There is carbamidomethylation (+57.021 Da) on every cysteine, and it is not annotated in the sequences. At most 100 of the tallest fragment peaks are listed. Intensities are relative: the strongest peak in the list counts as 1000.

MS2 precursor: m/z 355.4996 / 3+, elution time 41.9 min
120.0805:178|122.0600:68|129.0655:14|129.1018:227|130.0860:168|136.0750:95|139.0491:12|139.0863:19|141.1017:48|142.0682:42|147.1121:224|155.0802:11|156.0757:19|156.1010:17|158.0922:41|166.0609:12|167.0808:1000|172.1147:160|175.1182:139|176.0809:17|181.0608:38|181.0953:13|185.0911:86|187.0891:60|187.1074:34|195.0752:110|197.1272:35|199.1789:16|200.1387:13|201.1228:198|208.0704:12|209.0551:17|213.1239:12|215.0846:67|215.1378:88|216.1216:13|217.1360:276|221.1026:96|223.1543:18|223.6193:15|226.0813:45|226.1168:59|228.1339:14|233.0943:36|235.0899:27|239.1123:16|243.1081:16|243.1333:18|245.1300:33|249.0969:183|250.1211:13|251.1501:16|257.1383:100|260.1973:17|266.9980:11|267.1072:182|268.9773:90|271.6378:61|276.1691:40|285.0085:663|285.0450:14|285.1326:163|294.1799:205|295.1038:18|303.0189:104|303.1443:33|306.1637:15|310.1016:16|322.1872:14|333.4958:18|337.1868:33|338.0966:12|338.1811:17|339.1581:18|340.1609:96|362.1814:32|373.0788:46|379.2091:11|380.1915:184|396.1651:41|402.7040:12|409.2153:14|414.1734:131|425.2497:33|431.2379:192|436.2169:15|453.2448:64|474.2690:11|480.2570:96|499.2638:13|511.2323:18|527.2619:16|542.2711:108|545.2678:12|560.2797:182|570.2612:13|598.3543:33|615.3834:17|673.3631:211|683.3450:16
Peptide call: EMMLEHFK, 0.99
Modified residues: none
Formula: C47H73N11O13S2
Calculated monoisotopic mass: 1063.4831 Da
Mass error: -5.7 ppm
Share of listed intensity explained: 30%
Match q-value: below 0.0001
From protein: DnaJ heat shock protein family (Hsp40) member C13 (Dnajc13, D4AFX7)
Residues whose order the peaks leave open: E1-M2
Fragment ions:
immonium F	120.0805
y1-H2O	129.1018
y1-NH3	130.0860
y1	147.1121
y3²⁺	216.1216
a2	233.0943
y4-H2O²⁺	271.6378
y2-H2O	276.1691
y2	294.1799
y5²⁺	337.1868
internal LEH-H2O	362.1814
internal LEH	380.1915
internal EHF-H2O	396.1651
y6²⁺	402.7040
internal EHF	414.1734
y3	431.2379
internal MLEH	511.2323
internal LEHF	527.2619
y4-H2O	542.2711
y4	560.2797
y5	673.3631

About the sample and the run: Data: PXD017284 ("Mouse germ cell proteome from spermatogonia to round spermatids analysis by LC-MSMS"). Species of origin: Mus musculus. The sample: material: male germ cells; fraction: fraction 1. Digestion was done with trypsin. The instrument was Q Exactive HF, and the fragmentation method was HCD.